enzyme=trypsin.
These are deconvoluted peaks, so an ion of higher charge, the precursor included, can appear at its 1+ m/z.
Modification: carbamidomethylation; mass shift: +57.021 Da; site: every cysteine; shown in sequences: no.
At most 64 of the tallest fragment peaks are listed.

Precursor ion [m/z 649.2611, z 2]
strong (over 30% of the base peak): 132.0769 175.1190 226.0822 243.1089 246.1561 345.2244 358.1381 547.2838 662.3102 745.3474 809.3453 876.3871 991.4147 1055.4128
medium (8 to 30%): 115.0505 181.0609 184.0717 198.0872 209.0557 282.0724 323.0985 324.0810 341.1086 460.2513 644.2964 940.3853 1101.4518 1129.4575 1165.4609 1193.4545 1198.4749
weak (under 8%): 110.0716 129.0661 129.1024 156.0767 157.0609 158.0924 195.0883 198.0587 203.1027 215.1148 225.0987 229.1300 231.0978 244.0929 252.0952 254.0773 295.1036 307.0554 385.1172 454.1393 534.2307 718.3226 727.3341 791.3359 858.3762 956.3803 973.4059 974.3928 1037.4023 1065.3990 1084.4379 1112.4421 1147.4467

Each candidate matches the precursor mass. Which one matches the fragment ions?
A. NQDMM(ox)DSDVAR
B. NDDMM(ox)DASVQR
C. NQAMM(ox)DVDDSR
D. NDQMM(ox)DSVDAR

NQDMM(ox)DSDVAR, option A. b and y ions matched to peaks: 11 for A, 1 for B, 3 for C and 8 for D.

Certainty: confident, 99%
Fragment assignments: 991.4147 -> y9-CH4SO, 547.2838 -> y5, 662.3102 -> y6, 876.3871 -> y8-CH4SO, 226.0822 -> b2-NH3, 345.2244 -> y3, 745.3474 -> y7-CH4SO, 243.1089 -> b2, 175.1190 -> y1, 1055.4128 -> y9, 809.3453 -> y7, 358.1381 -> b3, 246.1561 -> y2, 940.3853 -> y8, 341.1086 -> b3-NH3, 460.2513 -> y4, 1165.4609 -> y10-H2O, 644.2964 -> y6-H2O, 244.0929 -> internal QD, 791.3359 -> y7-H2O, 229.1300 -> y2-NH3, 158.0924 -> y1-NH3, 1037.4023 -> y9-H2O, 215.1148 -> a2, 225.0987 -> b2-H2O